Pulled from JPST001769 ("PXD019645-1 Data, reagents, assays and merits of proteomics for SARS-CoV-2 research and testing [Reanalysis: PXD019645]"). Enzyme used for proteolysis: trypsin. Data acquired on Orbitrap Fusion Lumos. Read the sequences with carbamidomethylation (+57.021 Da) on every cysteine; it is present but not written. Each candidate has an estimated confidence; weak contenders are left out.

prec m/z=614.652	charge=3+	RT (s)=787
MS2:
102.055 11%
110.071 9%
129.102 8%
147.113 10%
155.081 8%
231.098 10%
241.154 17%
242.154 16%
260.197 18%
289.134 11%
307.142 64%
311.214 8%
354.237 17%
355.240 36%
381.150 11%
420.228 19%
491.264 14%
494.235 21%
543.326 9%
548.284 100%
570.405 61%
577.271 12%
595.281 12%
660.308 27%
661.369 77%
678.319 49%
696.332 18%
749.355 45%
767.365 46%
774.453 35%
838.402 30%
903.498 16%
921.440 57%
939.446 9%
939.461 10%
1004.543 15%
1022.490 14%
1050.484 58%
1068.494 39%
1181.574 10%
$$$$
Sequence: HENITTAATEIIGAICK (0.99)
Modified residues: only the fixed ones
Elemental formula: C78H132N22O27S
Monoisotopic mass: 1840.9353 Da
Share of listed intensity explained: 77%
Backbone bonds with an ion: 14 of 16
Peak identities: imm E at 102.055; imm H at 110.071; y1-H2O at 129.102; y1 at 147.113; internal-TE at 231.098; y2-H2O at 289.134; y2 at 307.142; b3 at 381.150; y3 at 420.228; y4 at 491.264; b4 at 494.235; y5 at 548.284; b5-H2O at 577.271; b5 at 595.281; y6 at 661.369; b6-H2O at 678.319; b6 at 696.332; b7-H2O at 749.355; b7 at 767.365; y7 at 774.453; b8 at 838.402; y8 at 903.498; b9-H2O at 921.440; b9 at 939.446; y9 at 1004.543; b10-H2O at 1050.484; b10 at 1068.494; b11 at 1181.574